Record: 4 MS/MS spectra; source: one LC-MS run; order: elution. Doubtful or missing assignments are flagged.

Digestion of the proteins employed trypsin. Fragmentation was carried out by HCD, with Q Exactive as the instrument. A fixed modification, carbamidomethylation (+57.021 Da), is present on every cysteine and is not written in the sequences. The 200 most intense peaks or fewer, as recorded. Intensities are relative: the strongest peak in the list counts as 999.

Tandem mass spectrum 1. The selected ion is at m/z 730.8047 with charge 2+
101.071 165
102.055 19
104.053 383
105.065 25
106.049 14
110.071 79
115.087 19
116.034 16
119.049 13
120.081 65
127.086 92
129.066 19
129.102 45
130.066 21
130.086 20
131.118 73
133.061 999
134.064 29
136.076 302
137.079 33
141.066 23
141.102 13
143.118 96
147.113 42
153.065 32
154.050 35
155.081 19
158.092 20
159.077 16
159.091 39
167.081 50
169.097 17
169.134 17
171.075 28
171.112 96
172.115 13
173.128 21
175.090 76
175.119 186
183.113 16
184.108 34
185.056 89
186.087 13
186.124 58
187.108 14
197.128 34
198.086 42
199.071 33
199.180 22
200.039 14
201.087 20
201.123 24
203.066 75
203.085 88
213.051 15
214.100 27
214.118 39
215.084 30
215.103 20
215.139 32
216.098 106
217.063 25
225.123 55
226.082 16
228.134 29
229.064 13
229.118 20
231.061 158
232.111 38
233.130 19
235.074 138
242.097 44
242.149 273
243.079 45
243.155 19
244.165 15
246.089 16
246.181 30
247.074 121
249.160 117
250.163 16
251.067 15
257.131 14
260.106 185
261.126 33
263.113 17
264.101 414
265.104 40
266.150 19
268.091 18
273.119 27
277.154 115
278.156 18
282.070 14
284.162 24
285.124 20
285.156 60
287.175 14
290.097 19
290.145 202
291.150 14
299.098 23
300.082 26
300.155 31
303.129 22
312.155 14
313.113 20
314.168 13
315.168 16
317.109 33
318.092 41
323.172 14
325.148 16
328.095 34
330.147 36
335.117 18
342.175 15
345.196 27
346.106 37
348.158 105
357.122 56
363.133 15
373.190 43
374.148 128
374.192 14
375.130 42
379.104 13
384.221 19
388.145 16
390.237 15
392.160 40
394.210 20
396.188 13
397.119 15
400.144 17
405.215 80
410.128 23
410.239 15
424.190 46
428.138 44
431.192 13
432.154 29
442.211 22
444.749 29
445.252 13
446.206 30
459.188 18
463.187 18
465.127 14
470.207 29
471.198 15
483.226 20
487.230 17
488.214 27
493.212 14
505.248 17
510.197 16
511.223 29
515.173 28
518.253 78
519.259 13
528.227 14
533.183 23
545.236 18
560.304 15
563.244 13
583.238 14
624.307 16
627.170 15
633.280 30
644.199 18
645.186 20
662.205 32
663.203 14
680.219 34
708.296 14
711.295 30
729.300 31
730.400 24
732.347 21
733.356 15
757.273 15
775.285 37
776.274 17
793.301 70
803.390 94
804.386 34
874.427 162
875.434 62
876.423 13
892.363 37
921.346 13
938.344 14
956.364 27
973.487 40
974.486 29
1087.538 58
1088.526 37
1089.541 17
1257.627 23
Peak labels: 133.061: y1 +N | 264.101: y2 +M | 392.160: y3 +Q | 505.248: y4 +L | 231.061: b2 +DD | 318.092: b3 +S | 533.183: b5 +QS | 680.219: b6 +M(+15.99) | 793.301: b7 +L | 956.364: b8 +Y | 116.034: y1-17 | 246.089: y2-18 | 247.074: y2-17 | 374.148: y3-18 | 375.130: y3-17 | 487.230: y4-18 | 488.214: y4-17 | 213.051: b2-18 | 300.082: b3-18 | 428.138: b4-18 | 515.173: b5-18 | 662.205: b6-18 | 729.300: b7-64 | 775.285: b7-18 | 776.274: b7-17 | 892.363: b8-64 | 203.066: a2 | 290.097: a3 | 303.129: SQS internal | 330.147: SM(+15.99)L-18 internal | 348.158: SM(+15.99)L internal | 363.133: QSM(+15.99) internal | 373.190: LQM internal | 390.237: LYL internal | 405.215: YLQ internal | 424.190: M(+15.99)LY internal | 511.223: SM(+15.99)LY internal | 101.071: imm(Q) | 104.053: imm(M) | 136.076: imm(Y) | 134.064: y1 iso1 | 137.079: imm(Y) iso1 | 265.104: y2 iso1 | 374.192: LQM internal iso1 | 663.203: b6-18 iso1
Shortlist:
1) DDSQSM(+15.99)LYLQMN | 99%
Molecular formula: C59H93N15O24S2; Calculated monoisotopic mass: 1459.5959 Da; Matched intensity: 41%; Backbone bonds with an ion: 9 of 11

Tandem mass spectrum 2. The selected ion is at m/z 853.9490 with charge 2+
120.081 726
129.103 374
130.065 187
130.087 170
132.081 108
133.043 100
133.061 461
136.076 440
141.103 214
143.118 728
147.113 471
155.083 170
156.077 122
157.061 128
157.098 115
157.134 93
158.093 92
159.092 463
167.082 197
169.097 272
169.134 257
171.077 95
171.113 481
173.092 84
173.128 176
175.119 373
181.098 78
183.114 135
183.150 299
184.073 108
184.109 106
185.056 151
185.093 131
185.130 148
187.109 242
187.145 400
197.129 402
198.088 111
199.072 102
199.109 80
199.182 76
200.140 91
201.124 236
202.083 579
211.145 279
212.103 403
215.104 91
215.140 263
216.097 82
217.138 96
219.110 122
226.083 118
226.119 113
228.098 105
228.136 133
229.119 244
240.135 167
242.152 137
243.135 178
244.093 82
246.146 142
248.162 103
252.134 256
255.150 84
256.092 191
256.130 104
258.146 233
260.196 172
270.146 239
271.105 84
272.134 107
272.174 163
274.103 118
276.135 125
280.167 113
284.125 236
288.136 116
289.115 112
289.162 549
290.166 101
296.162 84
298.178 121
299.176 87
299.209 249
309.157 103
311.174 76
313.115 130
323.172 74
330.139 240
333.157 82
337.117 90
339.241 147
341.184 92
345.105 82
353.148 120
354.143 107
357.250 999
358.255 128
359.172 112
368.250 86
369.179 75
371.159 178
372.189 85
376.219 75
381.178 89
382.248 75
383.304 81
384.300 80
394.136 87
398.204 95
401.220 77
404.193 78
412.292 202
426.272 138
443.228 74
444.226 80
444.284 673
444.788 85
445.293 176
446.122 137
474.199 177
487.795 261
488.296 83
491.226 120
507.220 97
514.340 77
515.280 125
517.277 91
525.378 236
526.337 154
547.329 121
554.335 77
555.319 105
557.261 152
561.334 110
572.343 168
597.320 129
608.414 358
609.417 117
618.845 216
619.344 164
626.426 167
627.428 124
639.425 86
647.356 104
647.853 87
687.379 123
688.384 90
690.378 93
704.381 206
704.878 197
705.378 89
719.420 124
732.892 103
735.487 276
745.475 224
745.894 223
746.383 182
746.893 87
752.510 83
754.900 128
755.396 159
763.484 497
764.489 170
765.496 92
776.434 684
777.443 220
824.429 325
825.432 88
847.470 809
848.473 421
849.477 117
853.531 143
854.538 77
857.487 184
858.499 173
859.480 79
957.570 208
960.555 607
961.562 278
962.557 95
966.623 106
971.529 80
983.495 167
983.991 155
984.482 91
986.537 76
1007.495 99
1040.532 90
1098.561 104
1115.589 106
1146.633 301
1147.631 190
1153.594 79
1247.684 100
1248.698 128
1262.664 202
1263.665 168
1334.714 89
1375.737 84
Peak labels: 147.113: y1 +K | 260.196: y2 +L | 357.250: y3 +P | 444.284: y4 +S | 572.343: y5 +Q | 776.434: y7 +GF | 847.470: y8 +A | 960.555: y9 +L | 1146.633: y10 +W | 1247.684: y11 +T | 1334.714: y12 +S | 171.113: b2 +GL | 258.146: b3 +S | 372.189: b4 +N | 129.103: y1-18 | 130.087: y1-17 | 339.241: y3-18 | 426.272: y4-18 | 554.335: y5-18 | 555.319: y5-17 | 240.135: b3-18 | 143.118: a2 | 242.152: LAG internal | 271.105: SNS-18 internal | 276.135: AGF internal | 280.167: SPL-18 internal | 289.115: SNS internal | 298.178: SPL internal | 333.157: GFQ internal | 401.220: TWL internal | 404.193: AGFQ internal | 120.081: imm(F) | 159.092: imm(W) | 358.255: y3 iso1 | 777.443: y7 iso1 | 848.473: y8 iso1 | 849.477: y8 iso2 | 961.562: y9 iso1 | 1147.631: y10 iso1 | 1248.698: y11 iso1
Shortlist:
1) GLSNSTWLAGFQSPLK at M+1 | 98%
Molecular formula: C78H120N20O23; Calculated monoisotopic mass: 1704.8835 Da; Matched intensity: 31%; Backbone bonds with an ion: 13 of 15

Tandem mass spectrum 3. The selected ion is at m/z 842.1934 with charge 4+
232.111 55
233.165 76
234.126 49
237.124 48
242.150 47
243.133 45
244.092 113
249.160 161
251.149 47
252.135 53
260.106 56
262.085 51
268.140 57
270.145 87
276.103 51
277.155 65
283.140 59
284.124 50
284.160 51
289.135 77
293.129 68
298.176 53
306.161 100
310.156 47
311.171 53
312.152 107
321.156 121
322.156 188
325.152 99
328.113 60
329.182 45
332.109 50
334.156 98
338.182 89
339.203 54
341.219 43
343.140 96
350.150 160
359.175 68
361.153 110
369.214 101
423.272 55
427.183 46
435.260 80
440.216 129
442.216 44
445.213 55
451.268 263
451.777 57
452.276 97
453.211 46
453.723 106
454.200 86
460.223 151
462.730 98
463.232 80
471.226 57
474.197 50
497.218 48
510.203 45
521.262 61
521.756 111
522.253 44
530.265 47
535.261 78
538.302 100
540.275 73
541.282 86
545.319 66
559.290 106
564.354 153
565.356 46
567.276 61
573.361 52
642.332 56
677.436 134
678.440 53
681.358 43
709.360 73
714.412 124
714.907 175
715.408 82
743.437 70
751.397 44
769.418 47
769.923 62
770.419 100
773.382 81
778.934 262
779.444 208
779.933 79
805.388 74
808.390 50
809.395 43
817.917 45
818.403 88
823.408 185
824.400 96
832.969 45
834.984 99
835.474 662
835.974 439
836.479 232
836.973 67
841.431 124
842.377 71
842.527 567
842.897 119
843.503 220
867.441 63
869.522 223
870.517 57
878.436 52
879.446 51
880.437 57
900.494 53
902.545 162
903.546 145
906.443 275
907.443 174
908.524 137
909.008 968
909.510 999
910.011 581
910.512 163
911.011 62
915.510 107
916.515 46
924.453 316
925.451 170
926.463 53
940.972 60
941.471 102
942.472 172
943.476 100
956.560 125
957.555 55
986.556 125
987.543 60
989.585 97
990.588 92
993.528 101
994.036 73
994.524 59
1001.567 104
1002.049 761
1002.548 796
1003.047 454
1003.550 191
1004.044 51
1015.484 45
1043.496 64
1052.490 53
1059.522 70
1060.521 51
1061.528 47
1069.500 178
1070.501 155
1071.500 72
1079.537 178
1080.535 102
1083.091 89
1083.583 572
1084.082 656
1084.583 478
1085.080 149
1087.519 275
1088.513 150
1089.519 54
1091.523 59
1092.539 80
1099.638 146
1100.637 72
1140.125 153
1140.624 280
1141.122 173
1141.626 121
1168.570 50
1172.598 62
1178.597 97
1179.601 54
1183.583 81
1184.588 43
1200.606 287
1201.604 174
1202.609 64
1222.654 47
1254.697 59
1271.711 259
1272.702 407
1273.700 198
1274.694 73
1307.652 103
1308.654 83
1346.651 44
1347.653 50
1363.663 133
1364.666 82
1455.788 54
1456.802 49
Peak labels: 338.182: y2 +YR | 564.354: y4 +LI | 677.436: y5 +L | 902.545: y7 +PQ | 451.777: y7^2 | 989.585: y8 +S | 1271.711: y11 +PGQ | 714.412: y12^2 +R | 778.934: y13^2 +Q(+0.98) | 835.474: y14^2 +L | 909.008: y15^2 +F | 1002.049: y16^2 +W | 1083.583: y17^2 +Y | 1140.125: y18^2 +L | 451.268: b4 | 538.302: b5 +S | 709.360: b7 +NG | 823.408: b8 +N | 924.453: b9 +T | 462.730: b9^2 | 1087.519: b10 +Y | 1200.606: b11 +L | 1363.663: b12 +Y | 321.156: y2-17 | 1099.638: y9-18 | 1254.697: y11-17 | 769.923: y13-18^2 | 770.419: y13-17^2 | 900.494: y15-17^2 | 993.528: y16-17^2 | 805.388: b8-18 | 906.443: b9-18 | 453.723: b9-18^2 | 1069.500: b10-18 | 535.261: b10-18^2 | 1183.583: b11-17 | 1346.651: b12-17 | 423.272: a4 | 1059.522: a10 | 242.150: QL internal | 243.133: LQ(+0.98) internal | 249.160: YL-28 internal | 251.149: LH internal | 277.155: YL internal | 283.140: PGQ internal | 306.161: WF-28 internal | 322.156: YW-28 internal | 334.156: WF internal | 339.203: PQL internal | 350.150: YW internal | 440.216: YLY internal | 463.232: LYW internal | 497.218: YWF internal | 565.356: y4 iso1 | 678.440: y5 iso1 | 835.974: y14^2 iso1 | 836.479: y14^2 iso2 | 903.546: y7 iso1 | 907.443: b9-18 iso1 | 909.510: y15^2 iso1 | 910.011: y15^2 iso2 | 910.512: y15^2 iso3 | 925.451: b9 iso1 | 990.588: y8 iso1 | 994.036: y16-17^2 iso1 | 1002.548: y16^2 iso1 | 1003.047: y16^2 iso2 | 1003.550: y16^2 iso3 | 1060.521: a10 iso1 | 1061.528: a10 iso2 | 1070.501: b10-18 iso1 | 1071.500: b10-18 iso2 | 1084.082: y17^2 iso1 | 1084.583: y17^2 iso2 | 1085.080: y17^2 iso3 | 1088.513: b10 iso1 | 1089.519: b10 iso2 | 1100.637: y9-18 iso1 | 1140.624: y18^2 iso1 | 1141.122: y18^2 iso2 | 1141.626: y18^2 iso3 | 1184.588: b11-17 iso1 | 1201.604: b11 iso1 | 1202.609: b11 iso2 | 1347.653: b12-17 iso1 | 1364.666: b12 iso1
Shortlist:
1) SLLHSNGNTYLYWFLQ(+0.98)RPGQSPQLLIYR | 55%
2) SLLHSNGNTYLYWFLQRPGQ(+0.98)SPQLLIYR | 40%
These differ only in where the modification sits.

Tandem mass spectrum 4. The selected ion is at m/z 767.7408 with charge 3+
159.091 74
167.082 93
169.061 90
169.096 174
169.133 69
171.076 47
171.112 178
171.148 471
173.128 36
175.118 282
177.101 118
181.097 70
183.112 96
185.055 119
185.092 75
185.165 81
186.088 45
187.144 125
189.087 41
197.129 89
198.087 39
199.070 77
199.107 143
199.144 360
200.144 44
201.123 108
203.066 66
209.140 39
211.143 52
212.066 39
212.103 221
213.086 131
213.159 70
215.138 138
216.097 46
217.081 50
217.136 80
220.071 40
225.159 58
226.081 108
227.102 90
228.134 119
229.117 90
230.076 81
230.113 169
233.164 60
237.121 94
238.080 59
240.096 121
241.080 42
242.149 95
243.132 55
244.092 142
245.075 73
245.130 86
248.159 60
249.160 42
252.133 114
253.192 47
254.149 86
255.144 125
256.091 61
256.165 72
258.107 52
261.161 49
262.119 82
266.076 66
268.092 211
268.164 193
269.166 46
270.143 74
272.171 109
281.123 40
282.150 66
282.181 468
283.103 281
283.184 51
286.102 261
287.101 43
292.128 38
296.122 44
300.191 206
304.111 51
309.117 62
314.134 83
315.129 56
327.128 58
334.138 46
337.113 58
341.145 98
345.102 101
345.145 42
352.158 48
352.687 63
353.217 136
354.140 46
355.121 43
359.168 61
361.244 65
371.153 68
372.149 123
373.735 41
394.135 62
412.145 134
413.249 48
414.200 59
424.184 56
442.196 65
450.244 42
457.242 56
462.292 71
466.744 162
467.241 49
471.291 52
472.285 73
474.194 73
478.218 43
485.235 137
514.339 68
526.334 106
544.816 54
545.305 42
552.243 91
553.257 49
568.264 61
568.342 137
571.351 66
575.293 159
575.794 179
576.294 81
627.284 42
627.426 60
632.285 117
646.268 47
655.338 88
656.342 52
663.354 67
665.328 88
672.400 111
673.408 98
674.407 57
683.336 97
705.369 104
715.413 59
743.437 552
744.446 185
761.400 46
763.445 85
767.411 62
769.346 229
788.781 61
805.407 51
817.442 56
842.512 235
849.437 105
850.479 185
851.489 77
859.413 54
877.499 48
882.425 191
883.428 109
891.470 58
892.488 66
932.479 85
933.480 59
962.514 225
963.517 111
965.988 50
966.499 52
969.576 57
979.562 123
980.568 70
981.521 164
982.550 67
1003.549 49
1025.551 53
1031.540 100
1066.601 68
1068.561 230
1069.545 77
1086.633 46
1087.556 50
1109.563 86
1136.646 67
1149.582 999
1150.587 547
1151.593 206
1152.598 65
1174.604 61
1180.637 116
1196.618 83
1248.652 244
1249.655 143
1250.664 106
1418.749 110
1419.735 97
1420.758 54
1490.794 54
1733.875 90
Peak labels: 175.118: y1 +R | 632.285: y4 +YYM | 769.346: y5 +H | 882.425: y6 +L | 1149.582: y9 +PAV | 575.293: y9^2 | 1248.652: y10 +V | 1418.749: y12 +GI | 965.988: y18^2 | 199.144: b2 +VV | 300.191: b3 +T | 282.181: b3-18 | 353.217: b4-18 | 171.148: a2 | 242.149: AGI internal | 244.092: N(+0.98)GA internal | 252.133: TAP-18 internal | 268.164: VPA internal | 270.143: TAP internal | 296.122: PTN(+0.98)-18 internal | 314.134: PTN(+0.98) internal | 315.129: N(+0.98)GAA internal | 371.153: PTN(+0.98)G internal | 200.144: b2 iso1 | 269.166: VPA internal iso1 | 283.184: b3-18 iso1 | 575.794: y9^2 iso1 | 576.294: y9^2 iso2 | 883.428: y6 iso1 | 1150.587: y9 iso1 | 1151.593: y9 iso2 | 1152.598: y9 iso3 | 1249.655: y10 iso1 | 1250.664: y10 iso2
Shortlist:
1) VVTAPTN(+0.98)GAAGIVPAVLHYYMR | 90%
Molecular formula: C105H165N27O29S; Calculated monoisotopic mass: 2300.1987 Da; Matched intensity: 31%; Backbone bonds with an ion: 10 of 21